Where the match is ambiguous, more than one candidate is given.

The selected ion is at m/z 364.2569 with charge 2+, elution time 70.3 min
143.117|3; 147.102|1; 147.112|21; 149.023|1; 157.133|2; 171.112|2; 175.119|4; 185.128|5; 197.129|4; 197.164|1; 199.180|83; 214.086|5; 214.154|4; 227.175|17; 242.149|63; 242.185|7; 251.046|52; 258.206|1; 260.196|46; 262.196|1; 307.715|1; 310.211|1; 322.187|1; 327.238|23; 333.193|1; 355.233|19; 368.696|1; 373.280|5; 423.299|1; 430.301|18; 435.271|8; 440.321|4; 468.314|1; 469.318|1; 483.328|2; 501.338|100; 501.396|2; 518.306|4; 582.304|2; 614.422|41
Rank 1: LLAGILK
Assignment confidence: 98%
PTMs: none | Elemental formula: C35H66N8O8 | Calculated monoisotopic mass: 726.5004 Da | Matched intensity: 82% | Cleavages seen: 6 of 6 | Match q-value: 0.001 | Residues the ladder does not order: none
Matched peaks: y5+ 501.338, a2+ 199.180, LAG internal 242.149, y2+ 260.196, y6+ 614.422, a4+ 327.238, y1+ 147.112, b4+ 355.233, y4+ 430.301, b2+ 227.175, y2-H2O+ 242.185, y3+ 373.280, LA internal 185.128, a5+ 440.321, GI-CO internal 143.117, LA-CO internal 157.133, GI internal 171.112, y6++ 307.715, b5+ 468.314

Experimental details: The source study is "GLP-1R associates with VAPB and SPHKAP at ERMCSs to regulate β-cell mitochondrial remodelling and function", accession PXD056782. Sample species: Rattus norvegicus. The study asks how the activated GLP-1 receptor in pancreatic beta cells links to mitochondrial remodelling. Anti-FLAG co-immunoprecipitates from rat INS-1 832/3 cells stably expressing SNAP/FLAG-tagged human GLP-1R were analysed by label-free LC-MS/MS to define receptor interactors under vehicle versus brief agonist stimulation. Conditions of this sample: material: beta cell line (insulinoma cells); extract: anti-FLAG co-immunoprecipitate, on-bead tryptic digest. Digested with trypsin. Fragment spectra were generated by HCD and measured on Q Exactive.